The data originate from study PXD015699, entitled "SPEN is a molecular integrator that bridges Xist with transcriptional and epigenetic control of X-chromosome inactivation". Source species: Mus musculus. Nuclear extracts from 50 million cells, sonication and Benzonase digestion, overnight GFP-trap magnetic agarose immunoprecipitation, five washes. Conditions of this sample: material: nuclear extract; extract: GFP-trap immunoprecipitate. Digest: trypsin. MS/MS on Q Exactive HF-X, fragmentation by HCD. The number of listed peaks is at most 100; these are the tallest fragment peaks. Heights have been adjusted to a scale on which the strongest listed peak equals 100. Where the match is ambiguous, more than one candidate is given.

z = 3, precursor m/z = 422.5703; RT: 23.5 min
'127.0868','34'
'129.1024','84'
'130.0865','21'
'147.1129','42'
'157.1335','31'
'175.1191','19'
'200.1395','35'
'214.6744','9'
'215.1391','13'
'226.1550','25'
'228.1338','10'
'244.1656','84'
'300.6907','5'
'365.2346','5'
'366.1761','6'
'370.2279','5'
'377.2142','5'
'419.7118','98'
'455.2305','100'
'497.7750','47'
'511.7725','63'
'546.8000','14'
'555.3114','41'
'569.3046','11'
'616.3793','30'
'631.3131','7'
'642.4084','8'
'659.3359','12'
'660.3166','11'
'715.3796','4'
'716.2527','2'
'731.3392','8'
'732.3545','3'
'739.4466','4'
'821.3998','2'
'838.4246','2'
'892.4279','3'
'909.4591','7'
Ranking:
1) RRSPPEDAIPK, 0.99
Mods: none
Molecular formula: C54H92N18O17
Mass error: +0.2 ppm
Explained intensity: 58%
Bond coverage: 4 of 10
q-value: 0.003
Source protein: Regulator of chromosome condensation (Rcc1, Q8VE37)
Position in protein: 9-19
Precursor neutral mass: 1264.689 Da
Identified fragments:
- b8++, 455.2305
- b7++, 419.7118
- y1-H2O, 129.1024
- y2, 244.1656
- b9++, 511.7725
- y1, 147.1129
- y2-H2O, 226.1550
- y1-NH3, 130.0865
- b8, 909.4591
- b8-NH3, 892.4279
- b7, 838.4246